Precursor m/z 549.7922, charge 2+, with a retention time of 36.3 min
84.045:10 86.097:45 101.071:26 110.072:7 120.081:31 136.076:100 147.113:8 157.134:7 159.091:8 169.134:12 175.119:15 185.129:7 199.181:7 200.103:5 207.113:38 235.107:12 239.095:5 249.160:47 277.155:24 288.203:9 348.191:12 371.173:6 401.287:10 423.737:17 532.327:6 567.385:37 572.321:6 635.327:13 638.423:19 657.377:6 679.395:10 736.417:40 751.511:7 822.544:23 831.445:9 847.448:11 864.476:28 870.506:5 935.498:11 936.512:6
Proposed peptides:
  YAQGFMLLR - 0.99
PTMs: none | Mass error: +0.6 ppm | Intensity explained: 56% | Protein's organism: Homo sapiens | Precursor neutral mass: 1097.570 Da | Order not fixed by the main ion series: Y1-A2
Ions assigned: 136.08 -> imm Y, 86.10 -> imm L/I, 736.42 -> y6, 207.11 -> a2, 120.08 -> imm F, 864.48 -> y7, 101.07 -> imm Q, 175.12 -> y1, 235.11 -> b2, 847.45 -> y7-NH3, 401.29 -> y3, 84.05 -> imm Q-NH3, 679.40 -> y5, 288.20 -> y2, 532.33 -> y4, 200.10 -> int(AQ)

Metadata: The specimen is from Homo sapiens. Experimental condition: run type: fraction series; strain: Hep3B; material: cells; health: hepatocellular carcinoma; method: Q Exactive, data-dependent LC-MS/MS; fraction: fraction 16. Fragmentation type: HCD.